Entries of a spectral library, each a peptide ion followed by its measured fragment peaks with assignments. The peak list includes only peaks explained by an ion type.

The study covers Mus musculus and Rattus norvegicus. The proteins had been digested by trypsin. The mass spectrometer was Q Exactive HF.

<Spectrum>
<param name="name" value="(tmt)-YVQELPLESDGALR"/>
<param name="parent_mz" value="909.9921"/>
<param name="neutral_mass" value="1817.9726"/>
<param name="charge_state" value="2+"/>
<mz_values>136.075 158.092 175.118 183.148 211.143 228.133 230.169 244.091 271.174 365.236 393.231 416.259 464.305 492.299 531.286 618.316 620.356 721.405 749.399 862.484 900.980 901.481 957.492 1070.578 1199.620 1201.659 1327.683 1403.723 1426.742</mz_values>
<intensity_values>5.9 8.1 24.8 9.1 6.7 3.7 100.0 5.0 10.0 13.1 31.8 56.0 6.7 19.7 4.7 6.0 10.6 5.5 22.5 18.0 4.2 7.4 10.4 6.3 2.3 6.4 3.7 11.0 4.6</intensity_values>
<ion>"Y immonium" "y1-NH3" "y1" "LP-CO internal" "LP internal" "VQ internal" "whole tag" "DGA internal" "y2-NH3" "a1" "b1" "y4" "a2" "b2" "y5" "y6" "b3" "a4" "b4" "b5" "precursor-H2O++" "precursor-NH3++" "y9" "y10" "y11" "b8" "y12" "b10" "y13"</ion>
</Spectrum>
Posterior probability: 99%

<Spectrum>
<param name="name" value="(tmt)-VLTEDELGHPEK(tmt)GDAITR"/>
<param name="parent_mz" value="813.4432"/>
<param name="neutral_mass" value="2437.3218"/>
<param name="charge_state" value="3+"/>
<mz_values>110.071 112.086 158.091 175.118 215.138 227.102 230.169 235.117 245.076 259.138 301.242 329.237 442.321 460.285 495.298 530.311 543.367 608.345 676.874 705.384 756.404 787.437 807.445 807.772 826.449 916.481 990.024 999.003 1055.546 1086.586 1215.684 1223.644</mz_values>
<intensity_values>53.5 3.0 3.7 25.6 2.5 2.5 100.0 3.5 4.0 5.6 32.3 42.0 16.8 53.2 5.2 5.3 5.8 32.9 16.8 9.8 15.6 35.4 14.9 24.4 25.0 21.7 34.8 9.6 11.3 19.7 23.7 4.4</intensity_values>
<ion>"H immonium" "R-NH3 immonium" "y1-NH3" "y1" "LT internal" "PE internal" "whole tag" "HP internal" "ED internal" "y2-NH3" "a1" "b1" "b2" "y4" "y7++" "K(tmt)GD internal" "b3" "y9++" "y10++" "y11++" "PEK(tmt)GD internal" "b5" "precursor-H2O+++" "precursor-NH3+++" "y13++" "b6" "b14++" "y16++" "y17++" "b8" "y9" "b9"</ion>
</Spectrum>
Posterior probability: 99%

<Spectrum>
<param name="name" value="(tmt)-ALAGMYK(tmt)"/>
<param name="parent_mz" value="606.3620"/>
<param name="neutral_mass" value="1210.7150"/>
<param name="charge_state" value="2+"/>
<mz_values>136.075 230.169 273.211 301.205 376.273 386.293 414.289 457.330 485.325 539.336 542.347 670.378 673.386 727.395 798.432 836.448 911.519</mz_values>
<intensity_values>6.4 100.0 23.9 47.6 20.6 8.5 27.5 3.5 19.3 6.5 8.2 3.1 7.2 15.3 21.7 2.7 14.6</intensity_values>
<ion>"Y immonium" "whole tag" "a1" "b1" "y1" "a2" "b2" "a3" "b3" "y2" "b4" "y3" "b5" "y4" "y5" "b6" "y6"</ion>
</Spectrum>
Posterior probability: 99%